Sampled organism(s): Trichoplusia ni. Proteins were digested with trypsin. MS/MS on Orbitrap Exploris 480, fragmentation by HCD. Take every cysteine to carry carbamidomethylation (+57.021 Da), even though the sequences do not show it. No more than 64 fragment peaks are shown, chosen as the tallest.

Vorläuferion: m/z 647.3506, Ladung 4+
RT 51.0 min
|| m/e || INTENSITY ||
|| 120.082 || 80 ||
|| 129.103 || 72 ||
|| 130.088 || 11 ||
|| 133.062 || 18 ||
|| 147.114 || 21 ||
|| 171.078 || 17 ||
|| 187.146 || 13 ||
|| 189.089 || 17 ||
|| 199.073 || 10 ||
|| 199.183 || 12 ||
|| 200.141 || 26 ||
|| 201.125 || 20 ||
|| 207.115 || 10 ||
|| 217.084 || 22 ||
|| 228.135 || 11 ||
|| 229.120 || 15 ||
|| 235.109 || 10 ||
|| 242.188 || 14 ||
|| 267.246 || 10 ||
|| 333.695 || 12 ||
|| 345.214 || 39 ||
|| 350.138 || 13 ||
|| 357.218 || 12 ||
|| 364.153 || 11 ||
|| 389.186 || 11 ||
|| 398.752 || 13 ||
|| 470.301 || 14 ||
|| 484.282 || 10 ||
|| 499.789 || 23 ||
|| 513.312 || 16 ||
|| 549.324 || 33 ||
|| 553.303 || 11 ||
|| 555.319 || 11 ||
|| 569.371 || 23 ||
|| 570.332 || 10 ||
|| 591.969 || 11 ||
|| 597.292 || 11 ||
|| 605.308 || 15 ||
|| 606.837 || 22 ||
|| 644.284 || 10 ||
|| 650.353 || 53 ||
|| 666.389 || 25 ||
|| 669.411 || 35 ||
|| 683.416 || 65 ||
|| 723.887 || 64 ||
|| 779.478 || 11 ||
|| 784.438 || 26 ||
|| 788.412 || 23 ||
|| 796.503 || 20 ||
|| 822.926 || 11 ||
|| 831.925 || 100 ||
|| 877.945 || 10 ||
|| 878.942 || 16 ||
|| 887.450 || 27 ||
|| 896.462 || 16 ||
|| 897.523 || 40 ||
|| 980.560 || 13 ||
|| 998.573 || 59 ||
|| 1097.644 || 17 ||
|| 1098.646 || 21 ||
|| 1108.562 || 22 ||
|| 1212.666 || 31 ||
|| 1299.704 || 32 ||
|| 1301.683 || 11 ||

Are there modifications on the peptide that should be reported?
None to report.

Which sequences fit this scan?
LKDIVNLQSEFSDVTLDRPAPTK
Assignment confidence: 99%

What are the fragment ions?
831.93 y15²⁺, 120.08 Imm-F, 129.10 y1-H2O, 683.42 b6, 723.89 y13²⁺, 998.57 y9, 650.35 y12²⁺, 897.52 y8, 345.21 y3, 669.41 y6, 549.32 y10²⁺, 1299.70 y12, 1212.67 y11, 887.45 y16-NH3²⁺, 784.44 y7, 200.14 int. NL-CO, 666.39 b6-NH3, 788.41 y14²⁺, 499.79 y9²⁺, 569.37 b5, 606.84 y11²⁺, 217.08 int. SE, 1098.65 y10 M+1, 147.11 y1, 796.50 b7, 201.13 int. VT, 1097.64 y10, 189.09 int. SE-CO, 513.31 y5, 229.12 int. DI, 470.30 b4, 242.19 b2, 980.56 y9-H2O, 350.14 int. FSD, 398.75 b7²⁺, 357.22 b3, 333.70 b6-NH3²⁺, 130.09 y1-NH3, 228.14 int. NL, 822.93 y15-H2O²⁺, 364.15 int. SEF, 779.48 b7-NH3, 235.11 int. FS, 207.12 int. FS-CO, 199.07 int. SE-H2O

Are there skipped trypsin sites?
Total missed: 1 (after K2).

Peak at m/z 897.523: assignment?
The ion y8 accounts for m/z 897.523: the last 8 residues (LDRPAPTK), charge 1+.

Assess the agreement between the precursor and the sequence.
The theoretical value, m/z 647.3498, yields a relative error of +1.2 ppm.